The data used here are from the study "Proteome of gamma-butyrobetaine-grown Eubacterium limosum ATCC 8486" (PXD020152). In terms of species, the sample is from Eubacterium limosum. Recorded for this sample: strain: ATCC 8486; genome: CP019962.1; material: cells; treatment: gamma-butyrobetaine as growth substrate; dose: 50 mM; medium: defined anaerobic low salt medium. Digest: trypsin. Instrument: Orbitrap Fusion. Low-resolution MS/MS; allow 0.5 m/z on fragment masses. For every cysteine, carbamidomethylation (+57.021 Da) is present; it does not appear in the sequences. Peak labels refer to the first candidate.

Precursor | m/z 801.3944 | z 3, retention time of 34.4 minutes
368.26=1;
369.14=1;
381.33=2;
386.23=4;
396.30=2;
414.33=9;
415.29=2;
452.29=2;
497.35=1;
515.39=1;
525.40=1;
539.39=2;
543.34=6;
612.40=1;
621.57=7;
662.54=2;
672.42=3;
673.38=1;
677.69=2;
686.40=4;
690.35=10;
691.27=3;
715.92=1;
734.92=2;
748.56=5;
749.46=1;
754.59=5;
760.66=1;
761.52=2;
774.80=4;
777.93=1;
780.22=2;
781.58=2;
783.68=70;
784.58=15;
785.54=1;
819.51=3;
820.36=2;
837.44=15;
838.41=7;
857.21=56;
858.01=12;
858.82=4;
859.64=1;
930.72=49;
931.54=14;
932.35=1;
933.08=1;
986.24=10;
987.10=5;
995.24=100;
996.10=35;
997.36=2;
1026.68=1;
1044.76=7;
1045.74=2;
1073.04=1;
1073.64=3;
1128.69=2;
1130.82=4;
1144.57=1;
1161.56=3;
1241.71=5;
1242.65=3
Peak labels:
y3 +PHK 381.33
y5 +SA 539.39
y6 +F 686.40
y11 1241.71
y13²⁺ +NI 734.92
y14²⁺ +P 783.68
y15²⁺ +F 857.21
y16²⁺ +F 930.72
y17²⁺ +E 995.24
y18²⁺ +V 1044.76
y20²⁺ +DG 1130.82
b5 414.33
b6 +E 543.34
b7 +F 690.35
b8 +F 837.44
b11 +PNI 1161.56
b21²⁺ 1128.69
y17-H2O²⁺ 986.24
b7-H2O 672.42
b8-H2O 819.51
a5 386.23
b5+i 415.29
b7-H2O+i 673.38
b7+i 691.27
b8-H2O+i 820.36
b8+i 838.41
y11+i 1242.65
Putative peptide: AADGVEFFPNIPTEEVFSAPHK
Chance of being right: 0.99
Chemical formula: C111H160N26O34
Precursor error: +1.0 ppm
Backbone bonds with an ion: 12 of 21
Precursor neutral mass: 2401.161 Da
Residues whose order the peaks leave open: D3-G4, N10-I11, P12-V16, S18-A19, P20-H21